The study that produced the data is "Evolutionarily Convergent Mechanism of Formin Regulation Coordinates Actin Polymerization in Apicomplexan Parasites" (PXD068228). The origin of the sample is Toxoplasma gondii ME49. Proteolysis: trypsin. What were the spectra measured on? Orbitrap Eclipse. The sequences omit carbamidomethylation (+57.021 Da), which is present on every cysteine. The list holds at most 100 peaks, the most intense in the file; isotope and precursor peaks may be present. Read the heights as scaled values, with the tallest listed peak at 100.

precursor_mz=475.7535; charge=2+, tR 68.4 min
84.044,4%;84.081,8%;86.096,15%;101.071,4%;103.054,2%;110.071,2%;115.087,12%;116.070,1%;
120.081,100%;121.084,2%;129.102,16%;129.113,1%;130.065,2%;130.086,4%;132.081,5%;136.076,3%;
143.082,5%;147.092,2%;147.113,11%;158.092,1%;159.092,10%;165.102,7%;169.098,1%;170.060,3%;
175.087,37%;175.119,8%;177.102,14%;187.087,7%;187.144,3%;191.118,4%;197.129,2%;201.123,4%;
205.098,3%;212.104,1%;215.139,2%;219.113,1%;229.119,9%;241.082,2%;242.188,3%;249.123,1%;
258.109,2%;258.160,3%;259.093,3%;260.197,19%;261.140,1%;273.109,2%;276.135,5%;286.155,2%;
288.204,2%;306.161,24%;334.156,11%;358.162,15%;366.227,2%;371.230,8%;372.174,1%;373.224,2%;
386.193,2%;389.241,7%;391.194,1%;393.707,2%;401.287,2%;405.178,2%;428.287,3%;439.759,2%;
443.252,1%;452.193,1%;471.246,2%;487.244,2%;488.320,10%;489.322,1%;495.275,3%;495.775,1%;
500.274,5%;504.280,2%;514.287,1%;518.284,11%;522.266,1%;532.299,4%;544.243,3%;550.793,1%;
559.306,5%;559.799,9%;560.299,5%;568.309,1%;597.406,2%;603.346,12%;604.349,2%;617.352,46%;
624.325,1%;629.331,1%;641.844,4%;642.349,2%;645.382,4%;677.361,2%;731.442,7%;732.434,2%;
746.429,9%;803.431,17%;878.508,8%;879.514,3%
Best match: FWVEELK
P(correct): 99%
Modified residues: none
Explained intensity: 57%
Taxon: Toxoplasma gondii
Observed mass: 949.492 Da
Peak assignments: 84.044 -> imm(E-18), 84.081 -> imm(K-17), 86.096 -> imm(L/I), 120.081 -> imm(F), 121.084 -> imm(F) iso1, 129.102 -> y1-18, 130.086 -> y1-17, 147.113 -> y1, 159.092 -> imm(W), 201.123 -> int. VE-28, 229.119 -> int. VE, 241.082 -> int. EE-18, 242.188 -> y2-18, 258.160 -> int. WV-28, 259.093 -> int. EE, 260.197 -> y2, 286.155 -> int. WV, 306.161 -> a2, 334.156 -> b2, 358.162 -> int. VEE, 371.230 -> y3-18, 372.174 -> int. EEL, 389.241 -> y3, 393.707 -> y6-17^2, 471.246 -> int. VEEL, 500.274 -> y4-18, 518.284 -> y4, 544.243 -> int. WVEE, 617.352 -> y5, 803.431 -> y6
Likely also present: AAFQEFKDSLLR (3+), giving 143.082 -> b2, 175.119 -> y1, 288.204 -> y2, 401.287 -> y3, 488.320 -> y4, 603.346 -> y5, 731.442 -> y6, 878.508 -> y7